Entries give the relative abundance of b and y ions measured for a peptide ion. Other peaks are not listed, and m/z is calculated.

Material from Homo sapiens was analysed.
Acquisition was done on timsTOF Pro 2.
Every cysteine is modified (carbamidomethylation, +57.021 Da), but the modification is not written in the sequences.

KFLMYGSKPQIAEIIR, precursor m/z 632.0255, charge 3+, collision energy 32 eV
276.171 15 b2
288.203 36 y2
470.285 98 y8^2+
478.257 16 b8^2+
530.330 37 y4
601.367 16 y5
687.891 100 y12^2+
740.380 48 b6
809.953 15 y14^2+
827.412 63 b7
883.487 45 y15^2+
939.562 36 y8

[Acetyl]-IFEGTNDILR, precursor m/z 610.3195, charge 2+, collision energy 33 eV
288.203 96 y2
401.287 32 y3
516.314 14 y4
630.357 44 y5
731.405 18 y6
788.426 67 y7
917.469 100 y8
1064.537 81 y9

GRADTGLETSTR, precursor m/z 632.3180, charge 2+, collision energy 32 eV
214.130 100 b2
400.194 51 b4
464.246 18 y4
671.347 50 b7
763.394 50 y7
864.442 12 y8

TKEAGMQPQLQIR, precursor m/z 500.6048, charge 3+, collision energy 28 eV
288.203 9 y2
359.193 30 b3
377.732 11 y6^2+
416.262 42 y3
422.205 66 b8^2+
430.230 20 b4
487.251 77 b5
529.346 24 y4
542.776 32 b10^2+
618.292 11 b6
657.404 98 y5
663.348 10 b12^2+
746.350 27 b7
754.457 100 y6

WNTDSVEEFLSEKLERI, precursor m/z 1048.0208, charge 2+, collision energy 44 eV
301.130 86 b2
417.246 17 y3
517.204 78 b4
530.330 41 y4
658.425 100 y5
703.305 59 b6
874.499 97 y7
1263.694 17 y10

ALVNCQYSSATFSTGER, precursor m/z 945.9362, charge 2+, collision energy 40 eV
185.128 69 b2
284.197 30 b3
304.162 46 y2
361.183 95 y3
398.240 76 b4
462.231 51 y4
549.263 100 y5
558.270 66 b5
686.329 54 b6
696.331 83 y6
797.379 32 y7
849.392 35 b7
868.416 27 y8
936.424 90 b8
955.448 31 y9
1023.456 14 b9
1042.480 59 y10
1094.494 71 b10
1195.541 29 b11
1205.543 27 y11
1333.602 30 y12
1493.633 70 y13
1607.675 32 y14

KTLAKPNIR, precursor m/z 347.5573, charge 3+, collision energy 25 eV
314.200 36 y5^2+
402.246 16 y3
499.299 100 y4
627.394 17 y5
698.431 68 y6
811.515 25 y7

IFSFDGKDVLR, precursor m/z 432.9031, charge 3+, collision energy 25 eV
261.160 27 b2
344.211 17 y6^2+
348.192 8 b3
387.271 8 y3
401.725 88 y7^2+
475.259 20 y8^2+
502.298 55 y4
518.775 21 y9^2+
630.393 7 y5
687.415 100 y6
802.442 43 y7
949.510 36 y8
1036.542 19 y9

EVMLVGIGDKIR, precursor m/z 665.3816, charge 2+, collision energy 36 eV
229.118 21 b2
360.159 16 b3
416.298 16 y3
473.243 34 b4
531.325 6 y4
588.346 19 y5
629.333 22 b6
701.430 31 y6
758.452 100 y7
857.520 42 y8
970.604 21 y9
1101.645 20 y10

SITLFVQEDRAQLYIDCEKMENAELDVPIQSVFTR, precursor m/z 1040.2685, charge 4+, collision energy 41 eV
302.171 65 b3
415.255 11 b4
423.235 10 y3
474.269 46 y8^2+
522.303 77 y4
523.803 34 y9^2+
562.324 47 b5
595.314 34 b10^2+
609.336 11 y5
661.392 22 b6
694.862 11 b12^2+
737.394 82 y6
751.404 37 b13^2+
832.936 28 b14^2+
850.478 38 y7
889.478 72 b15^2+
947.531 100 y8
1046.599 37 y9
1161.626 24 y10
1191.059 46 y20^2+
1221.096 35 b20^2+
1285.617 25 b21^2+
1342.638 42 b22^2+
1378.157 10 b23^2+
1442.678 11 b24^2+
1501.801 24 b13
1556.734 10 b26^2+
1606.268 45 b27^2+